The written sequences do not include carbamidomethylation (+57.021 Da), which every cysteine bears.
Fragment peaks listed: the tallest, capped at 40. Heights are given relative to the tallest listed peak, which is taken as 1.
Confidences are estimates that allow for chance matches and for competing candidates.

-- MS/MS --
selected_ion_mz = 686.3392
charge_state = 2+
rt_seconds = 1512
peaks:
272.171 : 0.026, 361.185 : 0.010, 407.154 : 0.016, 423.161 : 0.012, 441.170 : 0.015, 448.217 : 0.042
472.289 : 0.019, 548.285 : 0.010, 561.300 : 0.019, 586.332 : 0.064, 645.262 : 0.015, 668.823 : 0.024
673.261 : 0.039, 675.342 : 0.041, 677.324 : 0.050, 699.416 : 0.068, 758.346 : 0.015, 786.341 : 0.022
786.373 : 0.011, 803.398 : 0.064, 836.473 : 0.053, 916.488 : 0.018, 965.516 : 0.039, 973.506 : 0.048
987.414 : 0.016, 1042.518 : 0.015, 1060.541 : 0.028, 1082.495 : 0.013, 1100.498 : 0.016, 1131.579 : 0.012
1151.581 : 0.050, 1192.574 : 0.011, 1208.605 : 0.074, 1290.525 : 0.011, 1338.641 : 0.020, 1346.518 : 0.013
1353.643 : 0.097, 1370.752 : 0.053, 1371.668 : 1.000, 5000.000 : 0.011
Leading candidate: YGGEEHLNSIPR
Confidence in the match: almost certain
PTMs: none
Calculated monoisotopic mass: 1370.6579 Da
Cleavages seen: 9 of 11
Peak annotations:
- 272.171: y2
- 472.289: y4
- 586.332: y5
- 699.416: y6
- 836.473: y7
- 965.516: y8
- 1151.581: y10
- 1208.605: y11
- 407.154: b4
- 673.261: b6
- 786.341: b7
- 987.414: b9
- 1100.498: b10
- 1082.495: b10-H2O
- 645.262: a6
- 758.346: a7
- 677.324: prec-H2O 2+
- 1371.668: prec

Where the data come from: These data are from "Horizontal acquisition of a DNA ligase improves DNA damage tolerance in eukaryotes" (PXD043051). Species: Adineta vaga. Peptides were produced with trypsin as the protease. Instrument of acquisition: timsTOF Pro.